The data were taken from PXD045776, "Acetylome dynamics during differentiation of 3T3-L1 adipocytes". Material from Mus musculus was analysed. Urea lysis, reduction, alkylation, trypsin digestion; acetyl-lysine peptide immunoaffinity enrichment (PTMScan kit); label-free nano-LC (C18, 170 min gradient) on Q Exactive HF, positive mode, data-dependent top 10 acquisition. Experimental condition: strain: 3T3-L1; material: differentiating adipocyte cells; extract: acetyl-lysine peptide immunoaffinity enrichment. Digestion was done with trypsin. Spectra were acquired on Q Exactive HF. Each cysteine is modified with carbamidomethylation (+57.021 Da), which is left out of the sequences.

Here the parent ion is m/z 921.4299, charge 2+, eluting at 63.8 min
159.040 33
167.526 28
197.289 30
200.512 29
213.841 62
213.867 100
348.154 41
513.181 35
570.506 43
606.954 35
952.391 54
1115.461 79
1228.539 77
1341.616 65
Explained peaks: 1115.46 -> y9+; 1228.54 -> y10+; 1341.62 -> y11+; 952.39 -> y8+
Call: TGDGK(ac)ILYSQCGDVMR
P(correct): 90%
PTMs: acetylation on K5 | Mass error: +0.3 ppm | Intensity explained: 39% | Bond coverage: 4 of 15 | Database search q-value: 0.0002 | Protein's organism: Mus musculus | Residues whose order the peaks leave open: T1-K5, S9-R16